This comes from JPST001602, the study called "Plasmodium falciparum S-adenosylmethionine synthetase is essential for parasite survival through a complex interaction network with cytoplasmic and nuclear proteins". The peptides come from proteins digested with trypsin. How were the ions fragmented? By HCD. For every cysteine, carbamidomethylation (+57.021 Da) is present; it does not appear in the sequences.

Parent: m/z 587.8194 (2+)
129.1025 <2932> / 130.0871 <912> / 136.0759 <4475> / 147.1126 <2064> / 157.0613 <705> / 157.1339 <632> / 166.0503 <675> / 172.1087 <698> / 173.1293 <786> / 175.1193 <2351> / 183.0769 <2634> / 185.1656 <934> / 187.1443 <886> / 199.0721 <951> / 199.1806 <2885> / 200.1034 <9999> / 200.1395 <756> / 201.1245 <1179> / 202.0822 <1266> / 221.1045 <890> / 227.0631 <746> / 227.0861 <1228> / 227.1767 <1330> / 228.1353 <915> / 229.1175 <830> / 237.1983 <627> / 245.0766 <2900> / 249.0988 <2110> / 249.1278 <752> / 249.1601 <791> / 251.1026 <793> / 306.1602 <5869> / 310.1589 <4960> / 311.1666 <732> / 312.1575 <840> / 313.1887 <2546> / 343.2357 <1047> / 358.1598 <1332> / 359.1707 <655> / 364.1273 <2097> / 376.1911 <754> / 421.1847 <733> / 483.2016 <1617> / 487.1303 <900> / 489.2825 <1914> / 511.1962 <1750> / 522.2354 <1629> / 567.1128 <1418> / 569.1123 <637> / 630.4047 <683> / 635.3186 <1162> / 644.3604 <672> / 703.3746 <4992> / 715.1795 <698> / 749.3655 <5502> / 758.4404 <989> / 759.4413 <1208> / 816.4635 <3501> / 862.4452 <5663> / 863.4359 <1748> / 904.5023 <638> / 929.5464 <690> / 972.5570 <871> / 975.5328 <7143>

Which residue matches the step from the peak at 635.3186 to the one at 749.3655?
Gap: 114.0469 | Match: asparagine (N) | Residue mass: 114.0429

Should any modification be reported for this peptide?
No, none to report.

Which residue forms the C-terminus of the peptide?
Arginine (R)

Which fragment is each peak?
a(2) = 172.1087 | y(1) = 175.1193 | b(2)-NH3 = 183.0769 | b(2) = 200.1034 | y(2) = 306.1602 | b(3) = 313.1887 | y(3) = 421.1847 | y(4) = 522.2354 | y(5) = 635.3186 | y(6) = 749.3655 | y(7) = 862.4452 | y(8) = 975.5328

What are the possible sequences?
AQLLNLTDMR
ID confidence: 0.99

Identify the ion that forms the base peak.
That's b(2) at m/z 200.1034, in other words the first 2 residues (AQ), charge 1+.

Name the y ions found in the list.
y1, y2, y3, y4, y5, y6, y7 and y8.

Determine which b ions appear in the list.
b2 and b3.

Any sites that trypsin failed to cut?
None present.